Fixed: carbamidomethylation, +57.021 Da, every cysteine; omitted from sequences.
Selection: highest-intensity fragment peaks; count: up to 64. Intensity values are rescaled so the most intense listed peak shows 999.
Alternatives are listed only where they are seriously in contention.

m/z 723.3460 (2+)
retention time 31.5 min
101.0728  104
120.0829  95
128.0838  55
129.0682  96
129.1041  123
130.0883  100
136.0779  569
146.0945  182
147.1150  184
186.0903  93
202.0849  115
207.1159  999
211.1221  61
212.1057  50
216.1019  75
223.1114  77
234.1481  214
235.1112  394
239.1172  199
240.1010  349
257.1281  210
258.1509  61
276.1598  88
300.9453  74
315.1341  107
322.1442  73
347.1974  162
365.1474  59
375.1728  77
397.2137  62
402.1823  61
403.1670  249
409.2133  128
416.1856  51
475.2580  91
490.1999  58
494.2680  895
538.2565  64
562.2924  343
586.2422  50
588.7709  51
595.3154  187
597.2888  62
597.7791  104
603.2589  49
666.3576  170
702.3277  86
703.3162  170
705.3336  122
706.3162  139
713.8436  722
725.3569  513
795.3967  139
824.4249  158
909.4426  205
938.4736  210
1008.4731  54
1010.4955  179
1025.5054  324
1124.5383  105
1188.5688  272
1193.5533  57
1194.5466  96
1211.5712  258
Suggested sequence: SFSNTNEATPYSK [90%]
Modifications: none | Molecular formula: C62H92N16O24 | Calculated monoisotopic mass: 1444.6470 Da | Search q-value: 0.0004 | From protein: Cell division protein FtsZ (ftsZ, A0AAW8R9A9) | Residues: 333-345 | Organism: Carnobacterium divergens | Order taken from the database: S1-F2
Ions assigned:
120.08,F immonium
129.10,y1-H2O
130.09,y1-NH3
136.08,Y immonium
147.12,y1
202.08,internal SN
207.12,a2
216.10,internal NT
234.15,y2
235.11,b2
315.13,internal NEA
322.14,b3
397.21,y3
416.19,internal TNEA
494.27,y4
595.32,y5
597.29,y11-H2O(2+)
597.78,y11-NH3(2+)
666.36,y6
795.40,y7
909.44,y8
1010.50,y9
1124.54,y10
1193.55,y11-H2O
1194.55,y11-NH3
1211.57,y11
Likely also present: QQYSNVYSQAEK (2+), giving b2 257.13, y2 276.16, y3 347.20, y4 475.26, y5 562.29, y6 725.36, y7 824.42, y8 938.47, y9 1025.51, y10 1188.57

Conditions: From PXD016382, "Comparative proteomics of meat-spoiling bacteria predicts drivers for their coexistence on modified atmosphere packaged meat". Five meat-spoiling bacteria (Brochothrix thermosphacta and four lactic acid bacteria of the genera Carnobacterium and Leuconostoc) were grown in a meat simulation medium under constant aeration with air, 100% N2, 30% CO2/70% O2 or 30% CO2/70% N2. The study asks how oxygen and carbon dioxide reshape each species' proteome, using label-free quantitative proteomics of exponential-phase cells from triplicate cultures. Conditions of this sample: material: bacterial cells; medium: meat simulation medium; time: exponential growth phase. Cleaved with trypsin. The instrument in this experiment was Q Exactive HF-X; ions were fragmented by HCD.